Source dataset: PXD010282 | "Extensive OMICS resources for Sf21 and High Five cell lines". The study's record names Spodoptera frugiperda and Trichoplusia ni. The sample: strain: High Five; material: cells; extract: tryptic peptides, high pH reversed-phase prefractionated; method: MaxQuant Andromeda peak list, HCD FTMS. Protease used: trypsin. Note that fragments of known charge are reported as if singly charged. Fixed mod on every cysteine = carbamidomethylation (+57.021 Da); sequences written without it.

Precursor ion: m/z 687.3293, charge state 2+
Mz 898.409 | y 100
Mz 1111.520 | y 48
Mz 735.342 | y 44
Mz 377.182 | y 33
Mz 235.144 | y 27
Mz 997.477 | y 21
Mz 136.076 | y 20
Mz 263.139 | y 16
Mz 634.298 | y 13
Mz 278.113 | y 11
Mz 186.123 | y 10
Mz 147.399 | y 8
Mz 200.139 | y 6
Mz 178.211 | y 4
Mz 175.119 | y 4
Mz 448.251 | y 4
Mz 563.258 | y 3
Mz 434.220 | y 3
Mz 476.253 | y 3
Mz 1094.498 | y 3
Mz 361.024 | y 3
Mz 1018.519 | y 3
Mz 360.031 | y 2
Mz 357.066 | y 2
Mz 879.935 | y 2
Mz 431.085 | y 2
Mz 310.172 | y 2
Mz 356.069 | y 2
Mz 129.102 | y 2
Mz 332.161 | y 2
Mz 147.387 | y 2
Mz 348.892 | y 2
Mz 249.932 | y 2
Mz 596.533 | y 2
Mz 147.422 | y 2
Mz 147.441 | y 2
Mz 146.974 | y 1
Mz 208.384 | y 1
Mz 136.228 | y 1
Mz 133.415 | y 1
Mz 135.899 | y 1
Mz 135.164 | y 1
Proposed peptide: VYNVYTAECVR
ID confidence: secure
Alternative assignments: n/a
Molecular formula: C60H92N16O19S | Calculated mass: 1372.6445 Da | Precursor mass error: -0.4 ppm | Cleavages seen: 8 of 10 | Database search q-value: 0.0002 | Protein match: WD repeat-containing protein 75 (LOC113498556, A0A7E5W192) | Protein positions: 49-59 | Species: Trichoplusia ni
Assignments: 136.076 (imm Y) | 175.119 (y1) | 235.144 (a2) | 263.139 (b2) | 278.113 (YN internal) | 377.182 (b3) | 434.220 (y3) | 476.253 (b4) | 563.258 (y4) | 634.298 (y5) | 735.342 (y6) | 898.409 (y7) | 997.477 (y8) | 1094.498 (y9-NH3) | 1111.520 (y9)